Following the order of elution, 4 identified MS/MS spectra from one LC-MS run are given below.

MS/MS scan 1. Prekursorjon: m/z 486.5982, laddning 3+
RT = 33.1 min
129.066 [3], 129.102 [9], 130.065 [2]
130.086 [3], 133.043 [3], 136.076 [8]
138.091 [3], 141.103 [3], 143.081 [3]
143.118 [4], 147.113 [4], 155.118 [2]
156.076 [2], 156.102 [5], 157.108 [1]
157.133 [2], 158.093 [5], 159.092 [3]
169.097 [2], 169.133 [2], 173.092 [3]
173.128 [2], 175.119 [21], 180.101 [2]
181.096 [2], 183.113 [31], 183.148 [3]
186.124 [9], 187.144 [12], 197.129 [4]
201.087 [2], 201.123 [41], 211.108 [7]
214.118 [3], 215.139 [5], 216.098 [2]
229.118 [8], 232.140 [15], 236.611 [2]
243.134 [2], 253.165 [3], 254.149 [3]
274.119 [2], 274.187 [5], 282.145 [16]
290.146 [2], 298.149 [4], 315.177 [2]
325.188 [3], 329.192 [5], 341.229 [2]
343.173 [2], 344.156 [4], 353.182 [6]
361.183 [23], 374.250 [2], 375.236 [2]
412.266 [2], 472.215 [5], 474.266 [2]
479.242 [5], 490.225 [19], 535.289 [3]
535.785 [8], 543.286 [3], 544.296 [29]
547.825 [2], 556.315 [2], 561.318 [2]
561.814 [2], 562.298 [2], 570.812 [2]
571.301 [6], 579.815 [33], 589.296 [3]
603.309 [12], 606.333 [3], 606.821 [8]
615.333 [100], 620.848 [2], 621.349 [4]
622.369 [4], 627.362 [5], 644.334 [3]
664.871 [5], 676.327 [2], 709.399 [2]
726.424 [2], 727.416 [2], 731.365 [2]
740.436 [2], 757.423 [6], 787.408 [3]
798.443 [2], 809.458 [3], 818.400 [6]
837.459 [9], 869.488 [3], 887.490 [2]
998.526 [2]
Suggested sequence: EVAALRSQLEEGR
Match confidence: 99%
Fragment assignments:
mz,ion
175.119,y1 +R
232.140,y2 +G
361.183,y3 +E
181.096,y3^2
490.225,y4 +E
603.309,y5 +L
731.365,y6 +Q
818.400,y7 +S
544.296,y9^2 +LR
579.815,y10^2 +A
615.333,y11^2 +A
664.871,y12^2 +V
229.118,b2 +EV
727.416,b7
157.108,y1-H2O
158.093,y1-NH3
343.173,y3-H2O
344.156,y3-NH3
472.215,y4-H2O
236.611,y4-H2O^2
479.242,y8-NH3^2
535.289,y9-H2O^2
535.785,y9-NH3^2
570.812,y10-H2O^2
571.301,y10-NH3^2
606.333,y11-H2O^2
606.821,y11-NH3^2
211.108,b2-H2O
282.145,b3-H2O
353.182,b4-H2O
622.369,b6-H2O
709.399,b7-H2O
837.459,b8-H2O
201.123,a2
143.081,AA internal
215.139,LE-CO internal
216.098,SQ internal
243.134,LE internal
341.229,ALR internal
412.266,AALR internal

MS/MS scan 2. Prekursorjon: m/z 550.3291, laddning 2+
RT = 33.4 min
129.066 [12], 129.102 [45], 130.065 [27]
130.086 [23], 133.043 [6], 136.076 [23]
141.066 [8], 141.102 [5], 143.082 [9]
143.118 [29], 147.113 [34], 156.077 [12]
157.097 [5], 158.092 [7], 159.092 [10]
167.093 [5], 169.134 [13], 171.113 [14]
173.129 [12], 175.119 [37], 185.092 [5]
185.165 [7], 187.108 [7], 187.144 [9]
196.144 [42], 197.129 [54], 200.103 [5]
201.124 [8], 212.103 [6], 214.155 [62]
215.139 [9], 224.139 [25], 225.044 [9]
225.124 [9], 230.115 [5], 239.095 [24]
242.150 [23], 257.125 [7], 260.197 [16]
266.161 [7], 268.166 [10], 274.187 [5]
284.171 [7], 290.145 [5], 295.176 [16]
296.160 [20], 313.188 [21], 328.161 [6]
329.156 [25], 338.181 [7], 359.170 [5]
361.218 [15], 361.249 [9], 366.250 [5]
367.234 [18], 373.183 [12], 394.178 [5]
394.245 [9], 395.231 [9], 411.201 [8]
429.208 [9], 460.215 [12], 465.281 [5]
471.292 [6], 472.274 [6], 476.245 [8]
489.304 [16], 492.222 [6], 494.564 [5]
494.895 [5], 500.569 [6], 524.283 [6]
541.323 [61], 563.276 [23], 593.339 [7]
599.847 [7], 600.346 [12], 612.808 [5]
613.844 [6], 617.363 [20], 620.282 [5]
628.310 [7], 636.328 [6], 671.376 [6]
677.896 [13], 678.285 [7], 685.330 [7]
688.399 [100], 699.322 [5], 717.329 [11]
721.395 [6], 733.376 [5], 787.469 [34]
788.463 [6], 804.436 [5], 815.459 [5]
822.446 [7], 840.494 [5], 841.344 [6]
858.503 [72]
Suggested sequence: QLAVAQQTLK
Match confidence: 99%
Fragment assignments:
mz,ion
147.113,y1 +K
260.197,y2 +L
489.304,y4 +QT
617.363,y5 +Q
688.399,y6 +A
787.469,y7 +V
858.503,y8 +A
242.150,b2 +QL
313.188,b3 +A
129.102,y1-H2O
130.086,y1-NH3
471.292,y4-H2O
472.274,y4-NH3
671.376,y6-NH3
840.494,y8-H2O
224.139,b2-H2O
225.124,b2-NH3
295.176,b3-H2O
296.160,b3-NH3
394.245,b4-H2O
395.231,b4-NH3
465.281,b5-H2O
593.339,b6-H2O
721.395,b7-H2O
822.446,b8-H2O
214.155,a2
541.323,precursor-H2O^2
143.118,AV-CO internal
171.113,AV internal
187.144,TL-CO internal
197.129,TL-H2O internal
200.103,AQ internal
212.103,QT-H2O internal
215.139,TL internal
230.115,QT internal
257.125,QQ internal
328.161,AQQ internal
429.208,AQQT internal

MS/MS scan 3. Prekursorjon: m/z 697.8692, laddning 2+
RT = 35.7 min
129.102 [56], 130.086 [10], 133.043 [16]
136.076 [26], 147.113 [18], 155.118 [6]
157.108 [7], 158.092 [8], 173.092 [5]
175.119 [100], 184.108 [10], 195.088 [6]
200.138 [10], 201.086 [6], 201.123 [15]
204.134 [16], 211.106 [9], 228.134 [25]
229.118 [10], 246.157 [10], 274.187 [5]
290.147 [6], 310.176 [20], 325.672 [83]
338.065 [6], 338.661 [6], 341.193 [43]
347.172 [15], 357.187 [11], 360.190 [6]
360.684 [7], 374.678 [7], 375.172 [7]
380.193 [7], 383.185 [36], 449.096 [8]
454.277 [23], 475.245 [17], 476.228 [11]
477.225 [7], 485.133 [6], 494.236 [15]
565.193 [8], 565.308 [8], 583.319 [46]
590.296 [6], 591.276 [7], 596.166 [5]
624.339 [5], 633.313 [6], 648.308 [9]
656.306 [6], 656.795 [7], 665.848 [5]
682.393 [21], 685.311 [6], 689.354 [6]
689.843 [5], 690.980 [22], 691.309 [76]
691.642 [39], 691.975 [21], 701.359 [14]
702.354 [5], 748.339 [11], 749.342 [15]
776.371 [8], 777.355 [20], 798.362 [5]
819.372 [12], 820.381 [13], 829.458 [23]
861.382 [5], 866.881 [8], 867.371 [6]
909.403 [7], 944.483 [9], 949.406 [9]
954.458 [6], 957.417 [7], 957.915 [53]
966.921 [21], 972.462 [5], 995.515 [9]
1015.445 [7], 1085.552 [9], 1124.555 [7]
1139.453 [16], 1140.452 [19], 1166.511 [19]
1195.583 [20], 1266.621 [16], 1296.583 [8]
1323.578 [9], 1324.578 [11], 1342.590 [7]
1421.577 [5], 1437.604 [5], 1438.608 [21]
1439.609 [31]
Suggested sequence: KAAEEEINSLYK
Match confidence: 90%
Fragment assignments:
mz,ion
147.113,y1 +K
310.176,y2 +Y
624.339,y5 +NSL
995.515,y8 +EEI
1124.555,y9 +E
1195.583,y10 +A
1266.621,y11 +A
200.138,b2 +KA
972.462,b9
1085.552,b10 +L
129.102,y1-H2O
130.086,y1-NH3
383.185,b4-NH3
954.458,b9-H2O
689.354,precursor-NH3^2
136.076,imm. Y
Apparently also in the isolation window: RAEFSGEC(+57.02)SNLADRGFDR, 3+, precursor 696.32. Ions: y1 175.119, y2 290.147, b3 357.187, y4 494.236, b6 648.308, b7 777.355, b13 1437.604

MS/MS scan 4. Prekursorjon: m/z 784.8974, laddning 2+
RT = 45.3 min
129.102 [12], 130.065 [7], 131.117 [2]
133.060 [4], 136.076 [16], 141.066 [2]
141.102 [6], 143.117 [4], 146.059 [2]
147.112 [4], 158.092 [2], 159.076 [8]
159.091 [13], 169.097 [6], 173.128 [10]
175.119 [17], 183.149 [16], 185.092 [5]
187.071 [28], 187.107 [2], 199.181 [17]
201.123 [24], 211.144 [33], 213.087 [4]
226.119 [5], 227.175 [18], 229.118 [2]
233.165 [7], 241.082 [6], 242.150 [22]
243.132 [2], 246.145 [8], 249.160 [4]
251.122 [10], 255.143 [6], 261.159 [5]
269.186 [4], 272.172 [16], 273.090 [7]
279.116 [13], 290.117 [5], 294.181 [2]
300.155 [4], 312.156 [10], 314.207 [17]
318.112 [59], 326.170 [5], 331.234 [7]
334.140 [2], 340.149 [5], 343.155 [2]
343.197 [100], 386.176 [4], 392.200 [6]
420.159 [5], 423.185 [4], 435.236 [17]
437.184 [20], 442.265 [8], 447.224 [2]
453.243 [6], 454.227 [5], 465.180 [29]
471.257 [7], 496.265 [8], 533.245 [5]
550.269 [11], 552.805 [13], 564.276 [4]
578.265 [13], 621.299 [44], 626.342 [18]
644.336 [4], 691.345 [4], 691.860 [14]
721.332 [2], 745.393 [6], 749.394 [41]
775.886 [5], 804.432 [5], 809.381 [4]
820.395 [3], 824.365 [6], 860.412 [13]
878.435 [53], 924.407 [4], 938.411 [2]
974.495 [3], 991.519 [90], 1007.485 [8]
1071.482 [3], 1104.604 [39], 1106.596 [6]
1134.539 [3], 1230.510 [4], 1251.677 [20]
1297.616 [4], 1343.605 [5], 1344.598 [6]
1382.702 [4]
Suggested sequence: GEMFILEKGEYPR
Match confidence: 99%
Fragment assignments:
mz,ion
175.119,y1 +R
272.172,y2 +P
435.236,y3 +Y
564.276,y4 +E
621.299,y5 +G
749.394,y6 +K
878.435,y7 +E
991.519,y8 +L
496.265,y8^2
1104.604,y9 +I
552.805,y9^2
1251.677,y10 +F
626.342,y10^2
1382.702,y11 +M
691.860,y11^2
187.071,b2 +GE
318.112,b3 +M
465.180,b4 +F
578.265,b5 +I
691.345,b6 +L
820.395,b7 +E
1134.539,b10 +KGE
1297.616,b11 +Y
158.092,y1-NH3
255.143,y2-NH3
974.495,y8-NH3
159.076,a2
290.117,a3
437.184,a4
550.269,a5
775.886,precursor-H2O^2
199.181,IL-CO internal
227.175,IL internal
233.165,FI-CO internal
243.132,LE internal
251.122,MF-CO internal
261.159,FI internal
279.116,MF internal
392.200,MFI internal
136.076,imm. Y

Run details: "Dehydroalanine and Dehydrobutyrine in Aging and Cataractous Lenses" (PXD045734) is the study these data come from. The sample under study is from Homo sapiens. The study quantifies dehydroalanine and dehydrobutyrine modifications on human lens proteins as a function of donor age and age-related nuclear cataract. Lenses from donors of different age groups, with or without cataract, were dissected into regions and fractionated by solubility before label-free proteomics. For digestion, trypsin was used. These are HCD spectra acquired on Q Exactive.